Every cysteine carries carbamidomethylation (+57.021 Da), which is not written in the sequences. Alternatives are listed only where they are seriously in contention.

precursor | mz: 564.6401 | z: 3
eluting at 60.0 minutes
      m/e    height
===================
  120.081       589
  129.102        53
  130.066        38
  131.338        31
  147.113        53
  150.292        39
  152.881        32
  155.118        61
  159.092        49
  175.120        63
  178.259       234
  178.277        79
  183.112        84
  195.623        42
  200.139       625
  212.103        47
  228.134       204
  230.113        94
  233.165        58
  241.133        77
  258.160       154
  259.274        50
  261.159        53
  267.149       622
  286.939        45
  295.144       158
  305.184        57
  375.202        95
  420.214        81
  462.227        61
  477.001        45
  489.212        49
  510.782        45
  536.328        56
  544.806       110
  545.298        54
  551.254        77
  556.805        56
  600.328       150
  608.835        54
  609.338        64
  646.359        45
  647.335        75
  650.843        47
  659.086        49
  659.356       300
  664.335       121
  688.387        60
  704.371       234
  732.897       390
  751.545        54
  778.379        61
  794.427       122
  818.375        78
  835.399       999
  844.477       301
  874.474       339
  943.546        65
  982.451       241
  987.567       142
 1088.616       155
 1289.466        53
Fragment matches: 175.120 -> y1 +R, 647.335 -> y5, 704.371 -> y6 +G, 874.474 -> y8 +GL, 987.567 -> y9 +L, 1088.616 -> y10 +T, 544.806 -> y10(2+), 608.835 -> y11(2+) +Q, 659.356 -> y12(2+) +T, 732.897 -> y13(2+) +F, 228.134 -> b2 +NL, 375.202 -> b3 +F, 600.328 -> y11-NH3(2+), 650.843 -> y12-NH3(2+), 200.139 -> a2, 212.103 -> internal TQ-H2O, 230.113 -> internal TQ, 233.165 -> internal LF-CO, 261.159 -> internal LF, 120.081 -> F immonium, 609.338 -> y11(2+)+i
Best hit: NLFTQTLGLGSQKER (0.99)
Formula: C73H122N22O24 | Mass error: -1.0 ppm | Protein match: NAD-dependent protein deacetylase sirtuin-2 (Sirt2, Q8VDQ8) | Protein positions: 43-57 | Organism: Mus musculus | Observed mass: 1690.898 Da | Order not shown by the fragments: N1-L2, G8-L9, S11-E14
Probable co-eluting peptide: FFGNLMDASK, 2+, precursor 565.27. Ions: 147.113 -> y1, 295.144 -> b2, 305.184 -> y3, 664.335 -> y6, 778.379 -> y7, 835.399 -> y8

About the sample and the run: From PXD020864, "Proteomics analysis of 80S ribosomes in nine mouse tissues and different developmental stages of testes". The sample was sourced from Mus musculus. Recorded for this sample: material: brain; time: adult; extract: 80S ribosome (monosome) proteins. The protein sample was treated with trypsin for digestion. The instrument in this experiment was Orbitrap Fusion Lumos; ions were fragmented by HCD.